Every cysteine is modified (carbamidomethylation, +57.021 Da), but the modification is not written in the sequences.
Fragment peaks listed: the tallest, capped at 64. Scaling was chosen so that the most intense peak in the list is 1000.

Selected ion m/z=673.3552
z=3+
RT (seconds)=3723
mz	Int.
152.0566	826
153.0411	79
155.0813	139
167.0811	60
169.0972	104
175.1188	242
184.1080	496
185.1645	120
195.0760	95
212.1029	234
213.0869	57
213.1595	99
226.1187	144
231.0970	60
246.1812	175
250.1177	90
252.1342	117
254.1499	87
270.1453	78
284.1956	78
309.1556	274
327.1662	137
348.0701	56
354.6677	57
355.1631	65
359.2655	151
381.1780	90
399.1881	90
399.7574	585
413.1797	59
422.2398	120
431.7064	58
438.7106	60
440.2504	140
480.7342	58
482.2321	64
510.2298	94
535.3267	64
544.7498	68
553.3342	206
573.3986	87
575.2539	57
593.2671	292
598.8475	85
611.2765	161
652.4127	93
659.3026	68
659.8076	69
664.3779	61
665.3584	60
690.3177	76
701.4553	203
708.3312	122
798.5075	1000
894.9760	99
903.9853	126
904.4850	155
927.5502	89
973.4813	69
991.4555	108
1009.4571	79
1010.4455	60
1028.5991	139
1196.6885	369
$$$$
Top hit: NPPTSSHTPATEPGATILVK
Match confidence: 99%
Modified residues: none
Elemental formula: C88H144N24O30
Explained intensity: 66%
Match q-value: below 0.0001
From protein: ChrR-like cupin domain-containing protein (SPO1775, Q5LSJ3)
Species: Ruegeria pomeroyi
Peak labels: internal PG 155.0813; internal PA 169.0972; a2 184.1080; internal LV-CO 185.1645; b2-NH3 195.0760; b2 212.1029; internal TE-H2O 213.0869; internal LV 213.1595; internal PGA 226.1187; internal TE 231.0970; y2 246.1812; internal TPA-H2O 252.1342; internal TPA 270.1453; b3 309.1556; internal PGAT 327.1662; internal EPGA 355.1631; y3 359.2655; internal PATE 399.1881; y8(2+) 399.7574; internal TSSH 413.1797; internal PGATI 440.2504; internal PTSSH 510.2298; internal PGATIL 553.3342; y5 573.3986; y12(2+) 598.8475; internal PTSSHT 611.2765; b13(2+) 659.3026; b13(2+) M+1 659.8076; y7 701.4553; y8 798.5075; y18-H2O(2+) 894.9760; y18(2+) 903.9853; y18(2+) M+1 904.4850; y9 927.5502; y10 1028.5991; y12 1196.6885

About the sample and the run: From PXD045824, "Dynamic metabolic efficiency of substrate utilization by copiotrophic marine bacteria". Species listed for the study: Alteromonas macleodii and Ruegeria pomeroyi DSS-3. Conditions of this sample: strain: DSS-3; material: cells; medium: glucose + acetate. Peptides were generated by digestion with trypsin. The instrument used was Orbitrap Fusion.